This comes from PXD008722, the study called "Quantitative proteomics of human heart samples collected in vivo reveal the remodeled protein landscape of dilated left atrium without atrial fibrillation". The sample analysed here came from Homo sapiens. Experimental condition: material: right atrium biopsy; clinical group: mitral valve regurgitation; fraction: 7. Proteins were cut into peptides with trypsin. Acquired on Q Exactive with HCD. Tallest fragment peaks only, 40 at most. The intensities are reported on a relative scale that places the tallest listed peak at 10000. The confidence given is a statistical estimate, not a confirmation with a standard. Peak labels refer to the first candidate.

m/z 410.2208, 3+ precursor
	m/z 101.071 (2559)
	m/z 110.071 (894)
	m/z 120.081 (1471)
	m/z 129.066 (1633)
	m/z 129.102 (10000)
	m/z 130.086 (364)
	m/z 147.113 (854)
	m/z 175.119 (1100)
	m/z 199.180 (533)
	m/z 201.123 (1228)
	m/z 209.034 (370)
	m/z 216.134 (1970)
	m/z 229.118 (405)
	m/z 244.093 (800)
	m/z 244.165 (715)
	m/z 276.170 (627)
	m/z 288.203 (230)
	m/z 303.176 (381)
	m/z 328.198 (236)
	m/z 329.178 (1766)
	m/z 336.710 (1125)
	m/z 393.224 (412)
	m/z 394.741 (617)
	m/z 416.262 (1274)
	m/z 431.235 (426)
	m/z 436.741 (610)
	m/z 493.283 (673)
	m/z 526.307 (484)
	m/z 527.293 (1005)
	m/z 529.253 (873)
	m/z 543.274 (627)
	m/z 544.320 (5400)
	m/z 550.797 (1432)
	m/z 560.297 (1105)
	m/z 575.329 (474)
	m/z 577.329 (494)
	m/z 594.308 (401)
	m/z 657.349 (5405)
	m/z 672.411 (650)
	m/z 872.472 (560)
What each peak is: 101.071 = a2 | 129.066 = b2 | 129.102 = y1-18 | 130.086 = y1-17 | 147.113 = y1 | 244.093 = b3 | 329.178 = y5^2+ | 393.224 = y6^2+ | 436.741 = y7^2+ | 493.283 = y8^2+ | 543.274 = y4-17 | 550.797 = y9^2+ | 560.297 = y4 | 657.349 = y5 | 872.472 = y7
ID: GADLSKPPC[Carbamidomethyl]RK
Probability correct: 99%
Competing matches: none in contention
Elemental formula: C51H89N17O16S
Error: +1.0 ppm
Bond coverage: 7 of 10
Protein match: Arginyl-tRNA--protein transferase 1 (ATE1, O95260)
Residues: 197-207
Measured neutral mass: 1227.641 Da